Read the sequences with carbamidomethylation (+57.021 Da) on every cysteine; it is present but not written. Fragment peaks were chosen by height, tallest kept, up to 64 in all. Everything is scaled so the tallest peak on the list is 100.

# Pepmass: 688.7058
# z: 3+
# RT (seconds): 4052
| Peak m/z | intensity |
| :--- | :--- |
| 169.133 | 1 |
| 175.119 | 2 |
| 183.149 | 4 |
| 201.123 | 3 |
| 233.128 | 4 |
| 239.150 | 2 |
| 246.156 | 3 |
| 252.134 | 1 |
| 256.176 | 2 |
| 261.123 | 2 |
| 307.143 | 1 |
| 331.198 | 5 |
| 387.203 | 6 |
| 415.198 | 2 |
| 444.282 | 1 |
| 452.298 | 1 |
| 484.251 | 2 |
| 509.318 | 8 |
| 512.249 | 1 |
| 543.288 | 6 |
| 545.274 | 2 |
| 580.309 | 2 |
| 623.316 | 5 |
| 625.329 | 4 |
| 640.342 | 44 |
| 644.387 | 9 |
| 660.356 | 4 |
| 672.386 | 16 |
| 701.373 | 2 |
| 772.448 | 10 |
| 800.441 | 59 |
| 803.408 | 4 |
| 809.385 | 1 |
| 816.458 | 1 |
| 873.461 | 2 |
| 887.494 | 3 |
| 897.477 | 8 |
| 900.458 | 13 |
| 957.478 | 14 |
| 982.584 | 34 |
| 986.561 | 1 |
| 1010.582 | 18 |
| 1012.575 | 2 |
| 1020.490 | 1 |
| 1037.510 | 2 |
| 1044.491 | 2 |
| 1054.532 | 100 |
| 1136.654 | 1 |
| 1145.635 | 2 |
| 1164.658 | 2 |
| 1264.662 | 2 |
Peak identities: 175.12 is y1, 233.13 is PY-CO internal, 239.15 is b2-NH3, 246.16 is y2, 252.13 is PGP internal, 256.18 is b2, 261.12 is PY internal, 415.20 is PGPY internal, 452.30 is b4, 509.32 is b5, 512.25 is PGPYP internal, 543.29 is y5, 545.27 is PVGYQ internal, 623.32 is y6-NH3, 640.34 is y6, 644.39 is a6, 672.39 is b6, 772.45 is a7, 800.44 is b7, 803.41 is y7, 900.46 is y8, 957.48 is y9, 982.58 is a9, 1010.58 is b9, 1037.51 is y10-NH3, 1054.53 is y10, 1136.65 is a11, 1164.66 is b11, 1264.66 is y12
Putative peptide: VRPVGYQPLPGPYPPAEAR
Estimated confidence: firm
Lower-ranked matches: none found
Mods: none
Elemental formula: C96H146N26O25
Matched intensity: 86%
Bonds covered: 13 of 18

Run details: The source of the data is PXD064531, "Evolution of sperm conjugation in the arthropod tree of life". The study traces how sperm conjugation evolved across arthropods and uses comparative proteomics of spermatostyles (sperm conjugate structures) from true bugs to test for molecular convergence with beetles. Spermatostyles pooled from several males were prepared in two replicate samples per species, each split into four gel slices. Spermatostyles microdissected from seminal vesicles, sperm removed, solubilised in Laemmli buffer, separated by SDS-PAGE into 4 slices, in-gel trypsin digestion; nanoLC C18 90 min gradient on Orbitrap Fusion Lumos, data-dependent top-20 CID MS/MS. The digest was prepared with trypsin. For these measurements the instrument was Orbitrap Fusion Lumos.